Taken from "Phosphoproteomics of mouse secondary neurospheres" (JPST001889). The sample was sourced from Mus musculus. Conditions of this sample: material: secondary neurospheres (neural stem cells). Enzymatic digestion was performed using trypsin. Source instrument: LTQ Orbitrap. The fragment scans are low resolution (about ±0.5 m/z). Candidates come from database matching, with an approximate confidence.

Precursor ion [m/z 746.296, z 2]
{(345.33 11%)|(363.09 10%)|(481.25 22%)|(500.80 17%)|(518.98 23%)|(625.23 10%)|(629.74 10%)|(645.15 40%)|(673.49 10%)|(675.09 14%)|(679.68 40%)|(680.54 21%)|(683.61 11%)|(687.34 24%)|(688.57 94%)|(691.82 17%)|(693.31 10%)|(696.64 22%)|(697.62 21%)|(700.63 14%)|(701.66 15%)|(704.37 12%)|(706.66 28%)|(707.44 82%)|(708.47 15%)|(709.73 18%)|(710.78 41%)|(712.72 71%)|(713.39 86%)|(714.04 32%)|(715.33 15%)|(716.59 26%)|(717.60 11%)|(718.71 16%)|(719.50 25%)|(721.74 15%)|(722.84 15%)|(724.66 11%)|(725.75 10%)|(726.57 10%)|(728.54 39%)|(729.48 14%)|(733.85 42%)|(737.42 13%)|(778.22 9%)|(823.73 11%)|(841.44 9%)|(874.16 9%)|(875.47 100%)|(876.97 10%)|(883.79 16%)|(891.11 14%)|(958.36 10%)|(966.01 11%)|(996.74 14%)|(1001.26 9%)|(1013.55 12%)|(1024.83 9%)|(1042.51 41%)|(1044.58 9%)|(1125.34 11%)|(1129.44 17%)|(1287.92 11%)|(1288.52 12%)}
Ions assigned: 481.25 (y4), 875.47 (y8), 1042.51 (y9), 1129.44 (y10), 645.15 (y11^2), 363.09 (b3), 714.04 (b6), 1125.34 (b10), 1288.52 (b11), 713.39 (b7-H3PO4), 737.42 (prec-H2O^2)
Peptide candidates: {"DSC(+57.02)SS(+79.97)PPSLNYGK": 0.90, "DSC(+57.02)S(+79.97)SPPSLNYGK": 0.05}
The doubt is over which residue is modified.
Elemental formula: C58H91N16O26PS | Intensity explained: 27% | Cleavages seen: 8 of 12 | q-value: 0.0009